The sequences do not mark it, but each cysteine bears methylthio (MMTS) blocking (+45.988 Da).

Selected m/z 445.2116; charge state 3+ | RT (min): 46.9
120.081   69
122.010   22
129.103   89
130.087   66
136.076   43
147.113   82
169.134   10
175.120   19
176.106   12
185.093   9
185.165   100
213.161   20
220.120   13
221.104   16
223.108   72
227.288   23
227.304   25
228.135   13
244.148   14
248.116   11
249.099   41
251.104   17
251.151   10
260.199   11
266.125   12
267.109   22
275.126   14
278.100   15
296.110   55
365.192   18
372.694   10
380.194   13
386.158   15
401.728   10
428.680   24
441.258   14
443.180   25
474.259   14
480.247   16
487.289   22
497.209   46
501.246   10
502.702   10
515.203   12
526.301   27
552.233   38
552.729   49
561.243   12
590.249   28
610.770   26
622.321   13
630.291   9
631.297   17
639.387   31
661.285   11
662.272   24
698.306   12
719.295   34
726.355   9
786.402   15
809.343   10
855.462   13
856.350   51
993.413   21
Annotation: 120.081 (imm F) | 129.103 (y1-H2O) | 130.087 (y1-NH3) | 147.113 (y1) | 185.165 (a2) | 213.161 (b2) | 228.135 (internal VQ) | 249.099 (internal HE-H2O) | 266.125 (internal QH) | 267.109 (internal HE) | 275.126 (internal HH) | 278.100 (y2-H2O) | 296.110 (y2) | 365.192 (internal VQH) | 372.694 (b6 2+) | 428.680 (y6 2+) | 443.180 (y3) | 497.209 (y7 2+) | 552.233 (y8-H2O 2+) | 552.729 (y8-NH3 2+) | 561.243 (y8 2+) | 590.249 (y4) | 610.770 (y9 2+) | 719.295 (y5) | 856.350 (y6) | 993.413 (y7)
Match: LVQHHEFFCK
ID confidence: 99%
Mods: only the fixed ones
Chemical formula: C61H88N16O14S2
Precursor error: +1.7 ppm
Cleavages seen: 9 of 9
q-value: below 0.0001
Observed mass: 1332.613 Da

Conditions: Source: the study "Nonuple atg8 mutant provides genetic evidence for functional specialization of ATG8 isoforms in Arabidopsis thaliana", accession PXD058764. Biological source: Arabidopsis thaliana. Recorded for this sample: strain: Col-0; material: seedlings, 7-day-old; extract: streptavidin pull-down of biotinylated proteins, on-bead trypsin digest. The peptides come from proteins digested with trypsin. Measured on Orbitrap Exploris 480 (HCD).